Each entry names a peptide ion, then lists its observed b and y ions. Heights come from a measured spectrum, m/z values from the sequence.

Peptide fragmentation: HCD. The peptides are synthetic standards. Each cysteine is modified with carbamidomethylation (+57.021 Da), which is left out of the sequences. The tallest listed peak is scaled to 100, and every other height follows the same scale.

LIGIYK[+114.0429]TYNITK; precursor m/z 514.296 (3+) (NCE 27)
mz 147.113 intens 12.0 "y(1)"
mz 227.175 intens 37.0 "b(2)"
mz 248.160 intens 24.0 "y(2)"
mz 284.197 intens 14.0 "b(3)"
mz 361.245 intens 7.0 "y(3)"
mz 370.203 intens 1.0 "y(6)^2+"
mz 397.281 intens 4.0 "b(4)"
mz 475.287 intens 18.0 "y(4)"
mz 491.272 intens 18.0 "y(7)^2+"
mz 560.344 intens 2.0 "b(5)"
mz 572.803 intens 100.0 "y(8)^2+"
mz 629.346 intens 23.0 "y(9)^2+"
mz 638.351 intens 26.0 "y(5)"
mz 657.856 intens 88.0 "y(10)^2+"
mz 714.398 intens 29.0 "y(11)^2+"
mz 739.398 intens 54.0 "y(6)"
mz 981.536 intens 18.0 "y(7)"
mz 1144.600 intens 15.0 "y(8)"
mz 1180.636 intens 1.0 "b(9)"

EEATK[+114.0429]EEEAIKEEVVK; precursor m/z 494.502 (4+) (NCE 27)
mz 147.113 intens 40.0 "y(1)"
mz 173.128 intens 15.0 "y(3)^2+"
mz 246.181 intens 10.0 "y(2)"
mz 259.092 intens 13.0 "b(2)"
mz 330.130 intens 5.0 "b(3)"
mz 366.219 intens 19.0 "y(6)^2+"
mz 422.761 intens 18.0 "y(7)^2+"
mz 458.279 intens 44.0 "y(8)^2+"
mz 474.292 intens 7.0 "y(4)"
mz 515.610 intens 41.0 "y(12)^3+"
mz 522.800 intens 56.0 "y(9)^2+"
mz 549.293 intens 47.0 "y(13)^3+"
mz 572.972 intens 40.0 "y(14)^3+"
mz 587.322 intens 54.0 "y(10)^2+"
mz 603.335 intens 23.0 "y(5)"
mz 651.843 intens 100.0 "y(11)^2+"
mz 731.430 intens 23.0 "y(6)"
mz 772.912 intens 9.0 "y(12)^2+"
mz 915.551 intens 8.0 "y(8)"

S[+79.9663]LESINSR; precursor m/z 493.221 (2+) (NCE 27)
mz 175.119 intens 4.0 "y(1)"
mz 262.151 intens 5.0 "y(2)"
mz 281.090 intens 5.0 "b(2)"
mz 353.180 intens 3.0 "y(6)^2+"
mz 376.194 intens 23.0 "y(3)"
mz 409.722 intens 1.0 "y(7)^2+"
mz 410.132 intens 6.0 "b(3)"
mz 489.278 intens 19.0 "y(4)"
mz 576.310 intens 100.0 "y(5)"
mz 705.353 intens 59.0 "y(6)"
mz 818.437 intens 7.0 "y(7)"

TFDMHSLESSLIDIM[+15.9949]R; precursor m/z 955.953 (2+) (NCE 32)
mz 175.119 intens 55.6 "y(1)"
mz 249.123 intens 17.5 "b(2)"
mz 364.150 intens 100.0 "b(3)"
mz 435.238 intens 44.4 "y(3)"
mz 495.191 intens 14.3 "b(4)"
mz 550.265 intens 31.7 "y(4)"
mz 632.250 intens 81.0 "b(5)"
mz 663.349 intens 14.3 "y(5)"
mz 708.861 intens 66.7 "y(12)^2+"
mz 719.282 intens 57.1 "b(6)"
mz 774.381 intens 31.7 "y(13)^2+"
mz 831.895 intens 15.9 "y(14)^2+"
mz 863.466 intens 15.9 "y(7)"
mz 950.498 intens 52.4 "y(8)"
mz 961.408 intens 39.7 "b(8)"
mz 1079.540 intens 49.2 "y(9)"
mz 1192.624 intens 44.4 "y(10)"
mz 1279.656 intens 95.2 "y(11)"
mz 1361.641 intens 12.7 "b(12)"
mz 1416.715 intens 20.6 "y(12)"
mz 1476.667 intens 15.9 "b(13)"